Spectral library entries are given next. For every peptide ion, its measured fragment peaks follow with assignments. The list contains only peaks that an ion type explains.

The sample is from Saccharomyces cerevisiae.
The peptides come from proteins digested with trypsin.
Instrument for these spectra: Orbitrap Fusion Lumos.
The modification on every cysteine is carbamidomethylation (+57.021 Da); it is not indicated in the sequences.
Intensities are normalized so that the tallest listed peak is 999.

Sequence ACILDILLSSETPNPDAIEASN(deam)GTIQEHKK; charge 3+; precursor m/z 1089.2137
232.075 = 999 [b2]
940.521 = 907 [y8]
345.159 = 831 [b3]
975.482 = 766 [y18^2]
1342.660 = 757 [y12]
573.271 = 753 [b5]
1738.859 = 697 [y16]
686.354 = 643 [b6]
1213.616 = 639 [y11]
342.203 = 571 [internal ILD]
869.934 = 526 [y16^2]
1177.558 = 501 [y22^2]
1142.580 = 487 [y10]
212.103 = 470 [internal PN]
799.438 = 397 [b7]
1526.780 = 395 [y14]
1949.955 = 395 [y18]
1455.743 = 378 [y13]
1026.006 = 344 [y19^2]
1234.101 = 344 [y23^2]
412.267 = 341 [y3]
502.234 = 312 [internal CILD]
669.368 = 258 [y5]
455.287 = 252 [internal ILDI]
1290.643 = 251 [y24^2]
1134.043 = 249 [y21^2]
458.244 = 239 [b4]
284.124 = 225 [internal PDA]
1055.547 = 223 [y9]
424.183 = 219 [internal PNPD]
541.309 = 202 [y4]
227.176 = 191 [internal IL]
1324.650 = 189 [y12-H2O]
495.220 = 183 [internal PNPDA]
658.360 = 174 [a6]
782.452 = 168 [y6]
229.118 = 161 [internal LD]
405.162 = 155 [internal SSET]
274.122 = 151 [internal CI]
387.206 = 147 [internal CIL]
608.304 = 145 [internal PNPDAI]
555.260 = 141 [b5-H2O]
266.161 = 134 [internal HK]
545.276 = 125 [a5]
668.344 = 122 [b6-H2O]
204.080 = 120 [a2]
526.251 = 120 [internal PDAIE]
1168.555 = 116 [y22-H2O^2]
966.976 = 114 [y18-NH3^2]
912.522 = 112 [b8]
1225.094 = 112 [y23-H2O^2]
275.208 = 111 [y2]
397.208 = 107 [internal PDAI]
213.087 = 104 [internal PD]
246.127 = 102 [internal CI-CO]
201.123 = 100 [internal LS]
427.291 = 98 [internal ILLS]
1282.139 = 89 [y24-NH3^2]
199.180 = 88 [internal IL-CO]
1720.849 = 83 [y16-H2O]
300.156 = 79 [internal DAI]
597.288 = 79 [internal PDAIEA]
926.955 = 79 [y17^2]
860.928 = 77 [y16-H2O^2]
966.478 = 77 [y18-H2O^2]
1641.807 = 76 [y15]
Estimated probability: 99%

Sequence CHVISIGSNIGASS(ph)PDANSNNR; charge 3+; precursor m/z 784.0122
887.397 = 999 [y8]
675.317 = 819 [y6]
968.462 = 777 [b9]
397.165 = 610 [b3]
298.097 = 499 [b2]
510.249 = 481 [b4]
604.280 = 427 [y5]
692.355 = 427 [b6-H2O]
950.451 = 372 [b9-H2O]
790.344 = 336 [y7]
1171.508 = 318 [y12-H3PO4]
490.237 = 316 [y4]
956.417 = 311 [y9-H3PO4]
522.229 = 288 [y10-H3PO4^2]
579.271 = 287 [b5-H2O]
1269.486 = 283 [y12]
1081.545 = 256 [b10]
710.365 = 247 [b6]
1043.450 = 236 [y10-H3PO4]
478.713 = 233 [y9-H3PO4^2]
444.202 = 231 [y8^2]
767.386 = 223 [b7]
597.282 = 203 [b5]
175.119 = 193 [y1]
836.409 = 186 [b8-H2O]
1209.605 = 172 [b12]
854.420 = 169 [b8]
213.087 = 164 [internal PD]
1138.566 = 155 [b11]
475.730 = 151 [b9-H2O^2]
1141.427 = 144 [y10]
1114.487 = 107 [y11-H3PO4]
403.205 = 106 [y3]
940.466 = 106 [a9]
484.735 = 105 [b9^2]
773.317 = 94 [y7-NH3]
1365.657 = 88 [b14-H3PO4]
587.253 = 82 [y5-NH3]
1054.395 = 80 [y9]
569.787 = 75 [b11^2]
541.276 = 75 [b10^2]
482.256 = 74 [a4]
658.289 = 70 [y6-NH3]
869.385 = 69 [y8-H2O]
289.162 = 68 [y2]
384.198 = 62 [b7^2]
870.367 = 58 [y8-NH3]
Estimated probability: 99%

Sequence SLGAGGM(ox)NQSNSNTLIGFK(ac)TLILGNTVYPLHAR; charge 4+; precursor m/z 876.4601
1127.595 = 999 [y10]
593.352 = 833 [y5]
1240.680 = 802 [y11]
756.415 = 567 [y6]
173.128 = 413 [a2]
1353.764 = 301 [y12]
258.145 = 236 [b3]
1028.090 = 231 [y18^2]
855.483 = 216 [y7]
1070.573 = 189 [y9]
175.119 = 188 [y1]
971.549 = 185 [y17^2]
201.123 = 184 [b2]
375.203 = 182 [internal GFK(ac)]
1567.896 = 174 [y14]
1466.847 = 170 [y13]
1317.550 = 165 [b14-H2O]
956.530 = 158 [y8]
476.250 = 149 [internal GFK(ac)T]
1110.573 = 142 [y10-NH3]
383.215 = 138 [y3]
246.156 = 132 [y2]
215.139 = 112 [internal TL]
329.182 = 111 [b4]
832.362 = 88 [b9]
1223.657 = 84 [y11-NH3]
318.181 = 84 [internal FK(ac)]
187.144 = 81 [internal TL-CO]
488.287 = 80 [internal IGFK(ac)]
272.160 = 78 [internal K(ac)T]
620.844 = 76 [y11^2]
401.218 = 70 [internal FK(ac)T-H2O]
216.098 = 67 [internal QS]
870.004 = 65 [y15^2 13C]
1033.438 = 65 [b11]
367.234 = 63 [internal K(ac)TL-H2O]
1335.559 = 62 [b14]
301.187 = 55 [a4]
496.299 = 54 [y4]
385.244 = 54 [internal K(ac)TL]
1336.747 = 53 [y12-NH3]
285.120 = 53 [internal SNT-H2O]
198.087 = 53 [internal QS-H2O]
202.082 = 49 [internal SN]
254.150 = 49 [internal K(ac)T-H2O]
1120.470 = 48 [b12]
498.329 = 48 [internal K(ac)TLI]
919.393 = 46 [b10]
1431.627 = 46 [b15-NH3]
1019.582 = 46 [y18-NH3^2]
303.130 = 45 [internal SNT]
869.504 = 45 [y15^2]
311.171 = 44 [b4-H2O]
1109.587 = 44 [y10-H2O]
378.712 = 44 [y6^2]
419.229 = 43 [internal FK(ac)T]
784.451 = 42 [y14^2]
1192.180 = 40 [y21^2]
943.039 = 40 [y16^2]
Estimated probability: 90%